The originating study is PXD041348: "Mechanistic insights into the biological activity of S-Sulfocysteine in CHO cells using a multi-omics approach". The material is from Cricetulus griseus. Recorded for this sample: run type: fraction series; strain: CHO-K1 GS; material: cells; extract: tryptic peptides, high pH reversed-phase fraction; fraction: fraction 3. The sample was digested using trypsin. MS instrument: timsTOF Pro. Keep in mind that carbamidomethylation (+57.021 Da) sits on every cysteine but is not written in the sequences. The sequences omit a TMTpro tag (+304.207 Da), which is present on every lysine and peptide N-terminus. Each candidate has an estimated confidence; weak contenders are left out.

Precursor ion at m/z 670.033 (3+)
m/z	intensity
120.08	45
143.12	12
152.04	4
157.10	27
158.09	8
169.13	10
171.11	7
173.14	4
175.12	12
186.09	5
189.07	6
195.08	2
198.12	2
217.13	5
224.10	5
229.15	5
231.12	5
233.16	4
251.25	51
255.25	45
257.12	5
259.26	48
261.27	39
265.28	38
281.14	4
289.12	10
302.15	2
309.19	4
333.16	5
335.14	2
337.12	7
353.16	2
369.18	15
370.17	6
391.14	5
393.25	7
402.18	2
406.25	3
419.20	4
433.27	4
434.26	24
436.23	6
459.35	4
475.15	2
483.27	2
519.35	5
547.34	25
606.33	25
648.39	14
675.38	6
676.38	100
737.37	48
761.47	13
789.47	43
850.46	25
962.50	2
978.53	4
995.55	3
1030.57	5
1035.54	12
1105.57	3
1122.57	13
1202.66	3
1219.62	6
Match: EIELPSGQLMGLFNR
Assignment confidence: 99%
Other possibilities: none found
Mods: only the fixed ones | Elemental formula: C83[13C]7H147N21[15N]2O26S | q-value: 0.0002 | Source protein: RNA cytidine acetyltransferase (Nat10, G3GYY4) | Location: 883-897 | Precursor neutral mass: 2007.077 Da | Order not fixed by the main ion series: G11-L12, F13-N14
Assigned peaks: immonium F at 120.08, y1-NH3 at 158.09, y1 at 175.12, int. GQ at 186.09, int. LMG at 302.15, int. PSGQ at 370.17, y3-NH3 at 419.20, b1 at 434.26, y3 at 436.23, a2 at 519.35, b2 at 547.34, y5 at 606.33, a3 at 648.39, b3 at 676.38, y6 at 737.37, a4 at 761.47, b4 at 789.47, y7 at 850.46, b7 at 1030.57, y9 at 1035.54, y10 at 1122.57, y11 at 1219.62